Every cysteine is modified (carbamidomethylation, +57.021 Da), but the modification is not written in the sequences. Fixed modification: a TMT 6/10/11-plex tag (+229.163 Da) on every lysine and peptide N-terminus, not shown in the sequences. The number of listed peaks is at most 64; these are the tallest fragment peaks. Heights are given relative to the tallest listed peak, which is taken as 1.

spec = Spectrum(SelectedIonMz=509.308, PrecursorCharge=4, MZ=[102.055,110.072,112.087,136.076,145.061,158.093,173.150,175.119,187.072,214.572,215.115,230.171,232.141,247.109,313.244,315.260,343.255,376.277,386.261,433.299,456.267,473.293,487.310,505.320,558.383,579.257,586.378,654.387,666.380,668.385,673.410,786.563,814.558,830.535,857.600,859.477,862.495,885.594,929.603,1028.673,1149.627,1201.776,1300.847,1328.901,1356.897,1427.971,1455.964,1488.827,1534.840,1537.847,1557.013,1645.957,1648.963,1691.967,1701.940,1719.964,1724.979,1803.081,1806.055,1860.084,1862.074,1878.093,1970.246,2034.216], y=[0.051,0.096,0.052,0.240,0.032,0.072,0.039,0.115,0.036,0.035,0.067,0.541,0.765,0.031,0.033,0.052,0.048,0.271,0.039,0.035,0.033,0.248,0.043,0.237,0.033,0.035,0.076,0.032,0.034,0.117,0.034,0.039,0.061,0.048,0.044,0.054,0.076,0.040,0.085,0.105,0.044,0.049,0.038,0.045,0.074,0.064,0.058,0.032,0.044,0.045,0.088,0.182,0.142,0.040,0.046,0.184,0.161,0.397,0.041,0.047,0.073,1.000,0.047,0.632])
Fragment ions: 175.119 is y(1) +R; 232.141 is y(2) +G; 579.257 is y(5) +TMD; 1149.627 is y(9); 1691.967 is y(12) +KNA; 343.255 is b(1) +I; 814.558 is b(3) +KN; 885.594 is b(4) +A; 1356.897 is b(7) +GGK; 1455.964 is b(8) +V; 1557.013 is b(9) +T; 1803.081 is b(11) +MD; 158.093 is y(1)-NH3; 215.115 is y(2)-NH3; 315.260 is a(1); 786.563 is a(3); 857.600 is a(4); 1328.901 is a(7); 1427.971 is a(8); 2034.216 is prec; 558.383 is int KVT; 112.087 is Imm-R-NH3; 230.171 is intact tag
Putative peptide: IKNAGGKVTMDGR
Match confidence: 99%
Modified residues: only the fixed ones
Calculated monoisotopic mass: 2033.2024 Da
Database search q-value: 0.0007
Taxon: Homo sapiens
Measured neutral mass: 2033.203 Da
Stretches of unproven order: K2-N3, G5-K7, M10-D11

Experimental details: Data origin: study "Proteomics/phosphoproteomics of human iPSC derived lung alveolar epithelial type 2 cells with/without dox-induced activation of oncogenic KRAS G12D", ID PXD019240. Sample organism: Homo sapiens. Conditions of this sample: strain: iPSC line with NKX2-1 GFP and SFTPC tdTomato reporters; material: iPSC-derived alveolar epithelial type 2 cells; genotype: doxycycline-inducible KRAS G12D in AAVS1; extract: whole proteome; tmt mix: doxycycline vs vehicle. Digestion of the proteins employed trypsin. Note that the instrument was Q Exactive HF-X. Note that fragments of known charge are reported as if singly charged.